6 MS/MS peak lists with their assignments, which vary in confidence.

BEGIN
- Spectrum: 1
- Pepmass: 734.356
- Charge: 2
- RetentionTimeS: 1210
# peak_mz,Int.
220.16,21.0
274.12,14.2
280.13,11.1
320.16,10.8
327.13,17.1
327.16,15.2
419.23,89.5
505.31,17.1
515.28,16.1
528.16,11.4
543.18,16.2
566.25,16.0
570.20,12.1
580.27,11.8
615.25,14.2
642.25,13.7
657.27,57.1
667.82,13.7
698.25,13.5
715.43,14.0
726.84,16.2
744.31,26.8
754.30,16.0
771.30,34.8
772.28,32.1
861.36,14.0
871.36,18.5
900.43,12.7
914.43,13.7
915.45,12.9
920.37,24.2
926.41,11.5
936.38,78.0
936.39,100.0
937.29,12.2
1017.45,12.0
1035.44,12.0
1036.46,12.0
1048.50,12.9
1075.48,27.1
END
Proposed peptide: ITAFVPNDGC[Carbamidomethyl]LNF
Estimated probability: 80%
Alternative assignments: nothing close
Fragment matches: 280.13 (y2), 915.45 (b9), 936.39 (y8), 1017.45 (y9-H2O), 1035.44 (y9), 1075.48 (b10)

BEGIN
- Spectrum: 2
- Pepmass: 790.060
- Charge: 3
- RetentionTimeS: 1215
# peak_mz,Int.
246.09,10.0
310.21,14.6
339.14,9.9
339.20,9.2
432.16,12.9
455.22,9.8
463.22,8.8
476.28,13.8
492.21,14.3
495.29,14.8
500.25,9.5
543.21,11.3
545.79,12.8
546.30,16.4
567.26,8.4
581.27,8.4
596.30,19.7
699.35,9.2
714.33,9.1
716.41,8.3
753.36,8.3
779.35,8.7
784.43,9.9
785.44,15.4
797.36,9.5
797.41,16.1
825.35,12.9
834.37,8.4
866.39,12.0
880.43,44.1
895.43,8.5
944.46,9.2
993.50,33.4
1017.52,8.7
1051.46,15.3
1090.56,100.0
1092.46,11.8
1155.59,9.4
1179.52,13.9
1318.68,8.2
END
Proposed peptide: NFYGGN[Deamidated]GIVGAQVPLGAGVAFAC[Carbamidomethyl]K
Estimated probability: 45%
Alternative assignments: N[Deamidated]FYGGNGIVGAQVPLGAGVAFAC[Carbamidomethyl]K (5%); NFYGGNGIVGAQ[Deamidated]VPLGAGVAFAC[Carbamidomethyl]K (5%)
Same sequence; the site is what is uncertain.
Fragment matches, taking the likeliest candidate: 339.20 (internal-PLGA), 495.29 (internal-PLGAGV), 545.79 (y11++), 596.30 (y5), 880.43 (y9), 993.50 (y10), 1051.46 (b11), 1090.56 (y11), 1179.52 (b12)

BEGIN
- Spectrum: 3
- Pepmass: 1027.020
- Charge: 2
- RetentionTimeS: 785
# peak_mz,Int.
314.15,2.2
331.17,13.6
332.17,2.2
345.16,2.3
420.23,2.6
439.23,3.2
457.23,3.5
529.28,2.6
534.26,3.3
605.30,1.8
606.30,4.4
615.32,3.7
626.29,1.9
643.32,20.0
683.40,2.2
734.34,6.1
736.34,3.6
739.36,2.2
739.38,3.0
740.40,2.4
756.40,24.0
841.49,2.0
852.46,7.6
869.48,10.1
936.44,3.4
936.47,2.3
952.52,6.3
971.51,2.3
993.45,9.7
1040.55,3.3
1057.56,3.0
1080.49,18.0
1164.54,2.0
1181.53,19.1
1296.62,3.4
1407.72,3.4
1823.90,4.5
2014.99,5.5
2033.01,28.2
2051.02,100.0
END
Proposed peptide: AKQEKVSAQC[Carbamidomethyl]LSEIEMAK picked at isotope +3
Estimated probability: 55%
Alternative assignments: LDDLC[Carbamidomethyl]SSIIDGRFREQK picked at isotope +1 (10%)
More than one peptide fits the precursor and some of the fragments.
Fragment matches, taking the likeliest candidate: 332.17 (y3-NH3), 439.23 (b4-H2O), 457.23 (b4), 952.52 (b9-H2O), 1080.49 (y9)

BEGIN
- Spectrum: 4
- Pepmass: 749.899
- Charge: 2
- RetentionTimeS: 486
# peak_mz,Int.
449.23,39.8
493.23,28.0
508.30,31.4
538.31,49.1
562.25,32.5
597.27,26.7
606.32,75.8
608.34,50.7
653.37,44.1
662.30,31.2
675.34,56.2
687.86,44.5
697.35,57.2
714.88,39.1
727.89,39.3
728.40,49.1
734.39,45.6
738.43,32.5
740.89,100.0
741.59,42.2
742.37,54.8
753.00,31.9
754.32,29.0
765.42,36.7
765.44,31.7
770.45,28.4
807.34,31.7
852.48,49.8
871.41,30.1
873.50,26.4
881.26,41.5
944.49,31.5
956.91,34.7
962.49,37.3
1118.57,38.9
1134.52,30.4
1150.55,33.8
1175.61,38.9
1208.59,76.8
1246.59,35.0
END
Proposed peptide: HVSTLNIQLSD[Carbamidomethyl]SK
Estimated probability: 35%
Alternative assignments: nothing close
Fragment matches: 493.23 (y4), 606.32 (y5), 740.89 (precursor-H2O++), 765.42 (b7), 1175.61 (y10)

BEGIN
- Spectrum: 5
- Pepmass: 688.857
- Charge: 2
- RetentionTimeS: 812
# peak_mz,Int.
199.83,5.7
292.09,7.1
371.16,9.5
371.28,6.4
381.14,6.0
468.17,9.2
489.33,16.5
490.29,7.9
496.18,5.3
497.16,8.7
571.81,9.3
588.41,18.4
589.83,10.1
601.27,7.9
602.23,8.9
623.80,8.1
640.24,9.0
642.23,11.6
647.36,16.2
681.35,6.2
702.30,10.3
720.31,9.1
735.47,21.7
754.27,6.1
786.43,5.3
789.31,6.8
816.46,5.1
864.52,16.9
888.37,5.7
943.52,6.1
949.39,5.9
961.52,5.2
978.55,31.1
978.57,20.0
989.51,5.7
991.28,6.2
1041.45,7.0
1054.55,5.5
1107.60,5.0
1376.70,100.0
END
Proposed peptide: none found

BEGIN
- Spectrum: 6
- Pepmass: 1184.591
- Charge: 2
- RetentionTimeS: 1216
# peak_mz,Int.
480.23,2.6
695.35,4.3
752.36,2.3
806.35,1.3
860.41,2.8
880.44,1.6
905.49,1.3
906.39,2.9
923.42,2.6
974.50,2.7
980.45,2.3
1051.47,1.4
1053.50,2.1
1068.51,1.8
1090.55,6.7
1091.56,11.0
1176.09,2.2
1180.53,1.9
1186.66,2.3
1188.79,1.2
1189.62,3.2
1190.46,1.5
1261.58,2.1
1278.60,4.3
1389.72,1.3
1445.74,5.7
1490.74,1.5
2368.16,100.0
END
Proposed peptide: NFYGGN[Deamidated]GIVGAQVPLGAGVAFAC[Carbamidomethyl]K
Estimated probability: 80%
Alternative assignments: N[Deamidated]FYGGNGIVGAQVPLGAGVAFAC[Carbamidomethyl]K (5%)
Same sequence; the site is what is uncertain.
Fragment matches, taking the likeliest candidate: 695.35 (y6), 752.36 (y7), 806.35 (b8-H2O), 880.44 (y9), 906.39 (b9-NH3), 923.42 (b9), 980.45 (b10), 1051.47 (b11), 1090.55 (y11), 1176.09 (precursor-NH3++), 1189.62 (y12), 1261.58 (b13-NH3), 1278.60 (b13), 1445.74 (y15), 2368.16 (precursor)

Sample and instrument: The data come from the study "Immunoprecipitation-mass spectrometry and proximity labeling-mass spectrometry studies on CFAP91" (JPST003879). Sample organism: Mus musculus. The study asks which proteins interact with or lie close to the radial spoke 3 protein CFAP91 in mouse testis and sperm. Testis lysates from wild-type mice and from Cfap91 knockout mice rescued with a CFAP91-BioID2-3xFLAG transgene were immunoprecipitated with anti-FLAG. Sperm from the same genotypes were biotin-labelled and streptavidin pull-downs were analysed by LC-MS/MS. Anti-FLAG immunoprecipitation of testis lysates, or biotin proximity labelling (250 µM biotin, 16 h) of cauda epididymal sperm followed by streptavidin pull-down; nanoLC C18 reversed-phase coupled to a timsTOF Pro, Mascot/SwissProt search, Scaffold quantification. enzyme=trypsin.